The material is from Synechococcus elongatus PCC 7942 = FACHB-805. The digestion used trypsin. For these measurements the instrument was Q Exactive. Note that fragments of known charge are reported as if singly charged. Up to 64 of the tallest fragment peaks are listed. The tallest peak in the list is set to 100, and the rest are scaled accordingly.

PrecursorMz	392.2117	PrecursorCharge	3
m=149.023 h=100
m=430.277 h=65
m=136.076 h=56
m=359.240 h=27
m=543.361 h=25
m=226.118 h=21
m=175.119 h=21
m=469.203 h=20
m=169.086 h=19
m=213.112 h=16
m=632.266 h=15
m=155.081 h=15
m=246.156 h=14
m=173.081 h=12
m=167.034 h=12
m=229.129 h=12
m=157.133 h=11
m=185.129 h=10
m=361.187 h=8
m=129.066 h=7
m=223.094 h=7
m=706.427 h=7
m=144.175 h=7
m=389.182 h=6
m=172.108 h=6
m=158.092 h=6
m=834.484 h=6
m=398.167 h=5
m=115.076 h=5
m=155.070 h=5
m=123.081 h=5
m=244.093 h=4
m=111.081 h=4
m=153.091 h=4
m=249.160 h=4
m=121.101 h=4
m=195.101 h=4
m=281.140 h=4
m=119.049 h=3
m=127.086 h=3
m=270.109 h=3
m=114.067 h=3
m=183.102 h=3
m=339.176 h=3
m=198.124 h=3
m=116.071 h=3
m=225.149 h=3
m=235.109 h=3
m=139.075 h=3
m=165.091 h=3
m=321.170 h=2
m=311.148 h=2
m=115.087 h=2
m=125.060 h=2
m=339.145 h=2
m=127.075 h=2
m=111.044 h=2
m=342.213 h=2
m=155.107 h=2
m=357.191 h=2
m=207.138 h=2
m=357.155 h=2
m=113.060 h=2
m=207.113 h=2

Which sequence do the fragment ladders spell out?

The 3+ precursor at m/z 392.2117 corresponds to a neutral mass of 1173.613 Da.

Start at 19.018 (water plus a proton) and follow the y series from the C-terminus:
y1 175.119: +156.101 = R
y2 246.156: +71.037 = A
y3 359.240: +113.084 = L/I
y4 430.277: +71.037 = A
y5 543.361: +113.084 = L/I
y6 706.427: +163.066 = Y
y ion 834.484: +128.057 = a gap that fits Q, or A + G (order open)
MH+ - last y ion: 340.14 = unidentified residues

Start at 1.007 (a proton) and follow the b series from the N-terminus:
b ion 129.066: +128.059 = a gap that fits Q, or A + G (order open)
b ion 244.093: +115.027 = D
b ion 398.167: +154.074 = a gap that fits G + P (order open)
b ion 469.203: +71.036 = A
b ion 632.266: +163.063 = Y

Between the cleavages of b 244.093 and y 834.484, by the precursor mass: 97.05 = P
Between the cleavages of b 398.167 and y 834.484, by the precursor mass: 57.02 = G

What the steps support is [128.059]DPGAYLALAR; they leave the rest open. Read L as L or I.

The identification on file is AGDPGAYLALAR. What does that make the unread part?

128.059: AG, 128.059 by calculation
Total: 1173.614 Da calculated, 1173.613 Da from the precursor.

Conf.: 99%
Peak labels: 430.277 -> y_4, 136.076 -> imm Y, 359.240 -> y_3, 543.361 -> y_5, 226.118 -> int PGA, 175.119 -> y_1, 469.203 -> b_6, 632.266 -> b_7, 155.081 -> int PG, 246.156 -> y_2, 229.129 -> y_2-NH3, 157.133 -> int LA-CO, 185.129 -> int LA, 129.066 -> b_2, 706.427 -> y_6, 389.182 -> int PGAY, 158.092 -> y_1-NH3, 834.484 -> y_8, 398.167 -> b_5, 244.093 -> b_3, 127.086 -> int PG-CO, 270.109 -> int GDP, 235.109 -> int AY, 342.213 -> y_3-NH3, 207.113 -> int AY-CO